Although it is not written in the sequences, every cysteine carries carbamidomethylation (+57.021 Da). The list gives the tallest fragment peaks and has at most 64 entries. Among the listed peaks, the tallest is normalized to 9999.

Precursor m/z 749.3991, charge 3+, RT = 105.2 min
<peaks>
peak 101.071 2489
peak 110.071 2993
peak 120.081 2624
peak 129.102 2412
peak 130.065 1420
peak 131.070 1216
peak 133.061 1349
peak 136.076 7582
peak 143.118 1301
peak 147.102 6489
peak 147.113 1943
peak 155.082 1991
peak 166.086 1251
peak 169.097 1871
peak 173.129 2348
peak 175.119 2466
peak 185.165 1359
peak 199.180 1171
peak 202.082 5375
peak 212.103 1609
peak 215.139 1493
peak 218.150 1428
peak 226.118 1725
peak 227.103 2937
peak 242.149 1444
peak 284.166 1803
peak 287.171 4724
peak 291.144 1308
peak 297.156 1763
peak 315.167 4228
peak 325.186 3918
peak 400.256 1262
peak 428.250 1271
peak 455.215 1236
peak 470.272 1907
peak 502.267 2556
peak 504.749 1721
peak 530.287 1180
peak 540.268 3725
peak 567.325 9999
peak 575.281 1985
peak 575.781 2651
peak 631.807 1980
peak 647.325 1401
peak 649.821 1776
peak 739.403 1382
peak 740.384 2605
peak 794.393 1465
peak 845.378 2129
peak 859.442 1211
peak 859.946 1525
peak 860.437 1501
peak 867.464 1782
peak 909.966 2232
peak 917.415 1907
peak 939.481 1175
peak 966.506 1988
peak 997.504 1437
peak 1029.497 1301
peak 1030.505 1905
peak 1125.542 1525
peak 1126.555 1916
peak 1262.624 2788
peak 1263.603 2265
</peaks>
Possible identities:
1. SGGLLTLQTIHEEGATAPPPTR, probability 0.99
Modifications: none; Elemental formula: C97H160N28O33; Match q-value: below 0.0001; Protein: Uncharacterized protein (CHLRE_03g199871v5, A0A2K3DZJ7); Location: 912-933; Organism: Chlamydomonas reinhardtii; Observed mass: 2245.175 Da; Order not shown by the fragments: S1-G3, L7-I10, G14-A15, T16-A17, P19-T21
Marked peaks: 101.071 immonium Q; 110.071 immonium H; 175.119 y1+; 202.082 b3+; 284.166 y5++; 287.171 a4+; 297.156 b4-H2O+; 315.167 b4+; 400.256 a5+; 428.250 b5+; 470.272 y4+; 567.325 y5+; 631.807 y12++; 739.403 y7+; 794.393 y15-NH3++; 859.442 y16++; 859.946 y16++ 13C; 867.464 y9+; 909.966 y17++; 966.506 y18++; 1125.542 y11+; 1126.555 y11+ 13C; 1262.624 y12+

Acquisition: The sample derives from Chlamydomonas reinhardtii. The study asks how different transition zone proteins control the protein composition of cilia in Chlamydomonas reinhardtii. Cilia were isolated from wild type and three transition zone mutants (tctn1, cep290, nphp4) and profiled by label-free proteomics. Sample conditions: strain: 21gr (CC-1690, mt+); genotype: wild type; material: cilia. Cleavage enzyme: trypsin. How were the spectra acquired? On Q Exactive HF, using HCD.